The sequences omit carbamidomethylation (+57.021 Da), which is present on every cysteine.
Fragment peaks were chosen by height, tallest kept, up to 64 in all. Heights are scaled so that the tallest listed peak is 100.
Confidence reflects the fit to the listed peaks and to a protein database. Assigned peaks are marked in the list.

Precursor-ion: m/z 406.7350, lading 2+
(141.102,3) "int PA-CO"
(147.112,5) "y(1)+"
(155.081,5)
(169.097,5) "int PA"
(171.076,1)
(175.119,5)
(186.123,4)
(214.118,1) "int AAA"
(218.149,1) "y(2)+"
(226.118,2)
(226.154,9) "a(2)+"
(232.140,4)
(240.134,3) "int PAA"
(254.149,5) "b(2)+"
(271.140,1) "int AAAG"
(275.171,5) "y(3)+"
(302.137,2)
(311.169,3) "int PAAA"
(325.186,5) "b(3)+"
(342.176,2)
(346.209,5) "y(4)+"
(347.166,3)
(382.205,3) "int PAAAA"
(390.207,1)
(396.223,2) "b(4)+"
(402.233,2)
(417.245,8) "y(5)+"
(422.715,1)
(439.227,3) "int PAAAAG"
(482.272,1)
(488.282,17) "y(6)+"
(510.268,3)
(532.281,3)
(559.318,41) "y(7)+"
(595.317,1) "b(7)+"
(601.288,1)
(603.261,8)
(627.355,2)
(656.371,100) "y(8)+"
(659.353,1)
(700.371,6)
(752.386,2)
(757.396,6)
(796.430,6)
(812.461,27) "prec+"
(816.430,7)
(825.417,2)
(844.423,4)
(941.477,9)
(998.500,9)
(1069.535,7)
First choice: K(+27.99)PAAAAGAK 90%
Modifications: formylation on K1 | Formula: C35H61N11O11 | Monoisotopic mass: 811.4552 Da | Error: +0.3 ppm | Explained intensity: 70% | Bond coverage: 8 of 8 | Source protein: Histone H1.4 (H1-4, P10412) | Position in protein: 160-168 | Organism: Homo sapiens | Neutral mass: 811.455 Da | Stretches of unproven order: none

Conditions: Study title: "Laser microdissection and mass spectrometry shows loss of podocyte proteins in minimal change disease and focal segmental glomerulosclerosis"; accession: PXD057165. This sample is of Homo sapiens origin. Sample conditions: material: kidney glomeruli (laser-microdissected, FFPE biopsy); clinical group: membranous nephropathy. The protein sample was treated with trypsin for digestion. Acquired on Q Exactive.